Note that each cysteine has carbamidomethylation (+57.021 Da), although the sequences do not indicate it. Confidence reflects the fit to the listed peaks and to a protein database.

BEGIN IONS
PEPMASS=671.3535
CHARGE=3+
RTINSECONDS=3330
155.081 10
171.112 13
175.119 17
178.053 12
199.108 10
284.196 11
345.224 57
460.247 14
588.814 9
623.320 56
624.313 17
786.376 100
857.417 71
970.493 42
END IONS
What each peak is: 175.119: y(1) +R | 345.224: y(3) +GL | 460.247: y(4) +D | 623.320: y(5) +Y | 786.376: y(6) +Y | 857.417: y(7) +A | 970.493: y(8) +L | 171.112: b(2) +LG | 284.196: b(3) +I | 155.081: internal PG | 199.108: internal PT
Shortlist:
1. LGIPTPGFSTALAYYDGLR (very strong)
Molecular formula: C94H142N22O27; Error: -1.4 ppm; Share of listed intensity explained: 91%; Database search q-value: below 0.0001; Taxon: Amycolatopsis mediterranei; Neutral mass: 2011.039 Da; Order taken from the database: L1-G2, P4-A11, G17-L18

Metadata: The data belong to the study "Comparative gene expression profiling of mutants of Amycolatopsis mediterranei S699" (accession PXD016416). The specimen is from Amycolatopsis mediterranei S699. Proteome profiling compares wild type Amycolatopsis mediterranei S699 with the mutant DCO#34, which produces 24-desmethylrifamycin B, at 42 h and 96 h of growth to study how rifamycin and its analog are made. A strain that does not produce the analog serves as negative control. Sample details: material: cells. Cleavage enzyme: trypsin. These spectra were measured on Q Exactive.